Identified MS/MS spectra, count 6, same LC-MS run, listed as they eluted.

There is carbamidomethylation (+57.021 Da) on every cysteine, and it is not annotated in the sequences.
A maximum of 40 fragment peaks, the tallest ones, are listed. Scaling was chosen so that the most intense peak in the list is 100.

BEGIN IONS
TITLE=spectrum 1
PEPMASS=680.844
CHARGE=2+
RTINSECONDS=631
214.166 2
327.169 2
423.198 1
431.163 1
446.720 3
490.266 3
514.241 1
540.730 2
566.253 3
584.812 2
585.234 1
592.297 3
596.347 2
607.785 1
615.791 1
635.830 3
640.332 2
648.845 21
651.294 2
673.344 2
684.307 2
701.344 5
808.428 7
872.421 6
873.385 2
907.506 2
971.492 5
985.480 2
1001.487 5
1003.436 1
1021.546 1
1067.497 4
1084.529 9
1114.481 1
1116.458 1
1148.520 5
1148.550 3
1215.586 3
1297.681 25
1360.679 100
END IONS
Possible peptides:
1) LVM[Oxidation]GSRPDVNEK [0.90]
Peak annotations:
y6	701.34
y9	1001.49
y10	1148.55
b8	872.42
b9	971.49
b11^2	607.79
y6-NH3	684.31
y10-CH4SO	1084.53
y10-NH3^2	566.25
y11-NH3^2	615.79
b6-CH4SO	596.35
b8-CH4SO	808.43
parent-CH4SO^2	648.85
parent	1360.68

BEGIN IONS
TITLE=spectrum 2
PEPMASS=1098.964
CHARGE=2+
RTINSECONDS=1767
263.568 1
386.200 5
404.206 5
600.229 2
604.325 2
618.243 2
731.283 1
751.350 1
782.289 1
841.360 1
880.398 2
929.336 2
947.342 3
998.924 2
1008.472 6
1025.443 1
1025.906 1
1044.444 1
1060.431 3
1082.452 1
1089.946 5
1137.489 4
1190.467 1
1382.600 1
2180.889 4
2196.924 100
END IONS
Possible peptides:
1) EAASEENSELEQEM[Oxidation]TVEQK [0.90]
Peak annotations:
y3	404.21
y5	604.33
y6	751.35
y7	880.40
y8	1008.47
y9	1137.49
y17^2	998.92
b7	731.28
b9	947.34
b10	1060.43
y3-H2O	386.20
y18-H2O^2	1025.44
b9-H2O	929.34
parent-H2O^2	1089.95
parent	2196.92

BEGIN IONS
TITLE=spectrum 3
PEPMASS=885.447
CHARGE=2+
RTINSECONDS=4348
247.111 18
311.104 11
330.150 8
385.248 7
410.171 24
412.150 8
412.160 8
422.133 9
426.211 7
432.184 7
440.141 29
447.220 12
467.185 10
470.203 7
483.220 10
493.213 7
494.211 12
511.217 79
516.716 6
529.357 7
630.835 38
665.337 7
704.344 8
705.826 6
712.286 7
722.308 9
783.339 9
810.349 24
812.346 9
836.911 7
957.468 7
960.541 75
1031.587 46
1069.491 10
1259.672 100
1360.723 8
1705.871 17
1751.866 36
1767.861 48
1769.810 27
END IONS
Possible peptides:
1) VM[Oxidation]YTPMAPGNYLIGVK [0.90]
Peak annotations:
y5	529.36
y9	960.54
y10	1031.59
y12	1259.67
y13	1360.72
b2	247.11
b3	410.17
b4	511.22
b7	810.35
b4-CH4SO	447.22
b4-H2O	493.21
M[Oxidation]Y internal	311.10
M[Oxidation]YT internal	412.15
PGNY internal	432.18

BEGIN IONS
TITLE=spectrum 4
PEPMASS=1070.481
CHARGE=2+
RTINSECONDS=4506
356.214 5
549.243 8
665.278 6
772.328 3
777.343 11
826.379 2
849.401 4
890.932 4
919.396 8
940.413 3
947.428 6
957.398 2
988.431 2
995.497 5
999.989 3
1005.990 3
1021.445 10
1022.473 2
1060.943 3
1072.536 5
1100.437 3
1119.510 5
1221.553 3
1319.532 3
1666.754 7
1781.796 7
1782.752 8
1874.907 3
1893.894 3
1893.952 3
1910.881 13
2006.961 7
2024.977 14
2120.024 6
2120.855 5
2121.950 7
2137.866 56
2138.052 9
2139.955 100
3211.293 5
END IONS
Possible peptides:
1) LLEDGEDFSLGDALDSSNSR [0.90]
Peak annotations:
y6	665.28
y8	849.40
y10	1021.45
y12	1221.55
y18^2	957.40
b3	356.21
b7	772.33
b8	919.40
b10	1119.51
parent	2139.96

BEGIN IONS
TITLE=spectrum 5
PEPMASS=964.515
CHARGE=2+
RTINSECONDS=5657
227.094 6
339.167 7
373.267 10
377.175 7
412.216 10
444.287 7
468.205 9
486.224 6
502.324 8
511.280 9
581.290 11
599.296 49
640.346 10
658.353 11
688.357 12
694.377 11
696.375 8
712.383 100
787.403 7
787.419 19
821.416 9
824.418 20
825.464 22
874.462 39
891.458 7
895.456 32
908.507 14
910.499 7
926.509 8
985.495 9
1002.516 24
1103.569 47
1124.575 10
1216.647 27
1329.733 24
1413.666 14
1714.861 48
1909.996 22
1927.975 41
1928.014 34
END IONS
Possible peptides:
1) ENLELILTQSVDELGVR [0.99]
Peak annotations:
y4	444.29
y6	688.36
y7	787.42
y8	874.46
y9	1002.52
y10	1103.57
y11	1216.65
y12	1329.73
b4	486.22
b5	599.30
b6	712.38
b7	825.46
b8	926.51
y9-NH3	985.50
b3-H2O	339.17
b4-H2O	468.21
b5-H2O	581.29
b6-H2O	694.38
b8-H2O	908.51
b10-NH3	1124.58
parent	1928.01

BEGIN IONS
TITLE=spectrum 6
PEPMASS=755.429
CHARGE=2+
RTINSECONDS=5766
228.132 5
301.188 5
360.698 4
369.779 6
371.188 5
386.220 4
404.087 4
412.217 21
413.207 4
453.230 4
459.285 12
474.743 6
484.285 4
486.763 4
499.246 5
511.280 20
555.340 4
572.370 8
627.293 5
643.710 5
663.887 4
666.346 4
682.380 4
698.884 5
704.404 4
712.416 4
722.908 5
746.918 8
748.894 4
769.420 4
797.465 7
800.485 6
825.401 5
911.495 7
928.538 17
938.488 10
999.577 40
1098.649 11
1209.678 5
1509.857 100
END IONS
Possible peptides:
1) SPVQVAQDILAALGK [0.99]
Peak annotations:
y5	459.29
y6	572.37
y8	800.49
y9	928.54
y10	999.58
y11	1098.65
b4	412.22
b5	511.28
b8	825.40
b9	938.49
y6-NH3	555.34
y9-NH3	911.50
y12-NH3	1209.68
parent-NH3^2	746.92
parent	1509.86
VQ internal	228.13

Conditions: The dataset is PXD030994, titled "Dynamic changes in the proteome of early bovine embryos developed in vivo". The analysed material came from Bos taurus. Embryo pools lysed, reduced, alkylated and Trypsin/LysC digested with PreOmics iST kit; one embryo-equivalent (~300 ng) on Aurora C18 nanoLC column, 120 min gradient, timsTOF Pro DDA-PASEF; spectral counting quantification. The sample: strain: Holstein (donor dams); material: pooled embryos; setting: developed in vivo; time: blastocyst. Digestion: trypsin. Instrument = timsTOF Pro.